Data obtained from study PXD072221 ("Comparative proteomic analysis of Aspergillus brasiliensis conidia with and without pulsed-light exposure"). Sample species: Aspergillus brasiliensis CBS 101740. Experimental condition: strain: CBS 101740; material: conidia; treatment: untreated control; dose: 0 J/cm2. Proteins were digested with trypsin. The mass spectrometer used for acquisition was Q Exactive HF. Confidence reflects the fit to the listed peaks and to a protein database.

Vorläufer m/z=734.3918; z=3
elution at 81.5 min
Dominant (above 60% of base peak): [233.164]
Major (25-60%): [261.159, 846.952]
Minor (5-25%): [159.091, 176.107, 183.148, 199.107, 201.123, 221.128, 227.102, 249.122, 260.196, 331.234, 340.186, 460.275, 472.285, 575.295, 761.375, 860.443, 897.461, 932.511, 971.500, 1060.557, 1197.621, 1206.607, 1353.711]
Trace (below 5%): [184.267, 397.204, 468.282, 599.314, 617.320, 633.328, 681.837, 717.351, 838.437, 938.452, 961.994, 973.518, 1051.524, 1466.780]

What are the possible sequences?
FIFTPELGVHSLVWDEALK, almost certain, 99%

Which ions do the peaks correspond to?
{"233.164": "a(2)", "261.159": "b(2)", "846.952": "y(15)²⁺", "1197.621": "y(10)", "227.102": "int(PE)", "1060.557": "y(9)", "1353.711": "y(12)", "260.196": "y(2)", "221.128": "int(FT-CO)", "761.375": "y(6)", "199.107": "int(TP)", "460.275": "y(4)", "340.186": "int(PEL)", "249.122": "int(FT)", "201.123": "int(SL)", "575.295": "y(5)", "331.234": "y(3)", "860.443": "y(7)", "971.500": "b(17)²⁺", "159.091": "Imm-W", "897.461": "y(16)²⁺", "1466.780": "y(13)", "717.351": "b(6)-H2O", "973.518": "y(8)", "599.314": "y(10)²⁺", "397.204": "int(PELG)", "838.437": "y(15)-NH3²⁺", "633.328": "int(PELGVH)", "961.994": "y(17)-H2O²⁺"}

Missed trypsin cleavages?
None present.

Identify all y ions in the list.
y2, y3, y4, y5, y6, y7, y8, y9, y10, y12, y13, y15 and y16.

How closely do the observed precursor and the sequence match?
The calculated m/z is 734.3929, so the error is -1.5 ppm.